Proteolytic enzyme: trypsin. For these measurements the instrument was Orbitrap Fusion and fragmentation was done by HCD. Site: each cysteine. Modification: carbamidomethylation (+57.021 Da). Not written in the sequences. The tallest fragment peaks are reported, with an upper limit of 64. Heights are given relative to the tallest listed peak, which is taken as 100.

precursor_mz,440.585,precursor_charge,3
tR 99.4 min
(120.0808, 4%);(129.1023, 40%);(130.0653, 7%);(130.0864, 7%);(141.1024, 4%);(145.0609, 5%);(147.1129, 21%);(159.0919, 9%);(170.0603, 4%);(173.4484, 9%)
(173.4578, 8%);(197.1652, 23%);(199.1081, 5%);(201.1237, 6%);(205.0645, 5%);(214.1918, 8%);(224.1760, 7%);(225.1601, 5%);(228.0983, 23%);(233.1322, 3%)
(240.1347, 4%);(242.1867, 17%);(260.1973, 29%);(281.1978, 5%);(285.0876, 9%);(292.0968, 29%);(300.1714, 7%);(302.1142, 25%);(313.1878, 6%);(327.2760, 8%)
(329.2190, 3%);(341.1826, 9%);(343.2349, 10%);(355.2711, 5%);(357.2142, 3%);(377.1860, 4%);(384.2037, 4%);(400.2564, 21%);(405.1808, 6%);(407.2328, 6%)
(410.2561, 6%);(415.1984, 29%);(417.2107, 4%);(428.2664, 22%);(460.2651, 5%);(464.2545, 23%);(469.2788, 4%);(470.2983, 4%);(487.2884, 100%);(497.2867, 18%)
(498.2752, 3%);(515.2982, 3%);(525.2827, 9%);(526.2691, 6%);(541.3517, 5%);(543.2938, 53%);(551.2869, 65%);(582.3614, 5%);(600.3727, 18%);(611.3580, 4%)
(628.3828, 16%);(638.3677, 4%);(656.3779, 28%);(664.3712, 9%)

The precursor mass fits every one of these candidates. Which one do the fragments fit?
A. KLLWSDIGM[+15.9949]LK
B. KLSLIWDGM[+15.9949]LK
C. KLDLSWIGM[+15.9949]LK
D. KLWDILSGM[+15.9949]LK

D

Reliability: 0.99
Fragment annotation: y1-H2O at 129.1023, y1-NH3 at 130.0864, y1 at 147.1129, imm W at 159.0919, a2 at 214.1918, b2-H2O at 224.1760, b2-NH3 at 225.1601, b2 at 242.1867, y2 at 260.1973, internal-SGM[+15.9949] at 292.0968, y3-CH4SO at 343.2349, y4-CH4SO at 400.2564, internal-LSGM[+15.9949] at 405.1808, y3 at 407.2328, b3-H2O at 410.2561, internal-LWD at 415.1984, b3 at 428.2664, y4 at 464.2545, y5-CH4SO at 487.2884, a4 at 515.2982, b4-H2O at 525.2827, b4-NH3 at 526.2691, b4 at 543.2938, y5 at 551.2869, y6-CH4SO at 600.3727, a5 at 628.3828, b5-H2O at 638.3677, b5 at 656.3779, y6 at 664.3712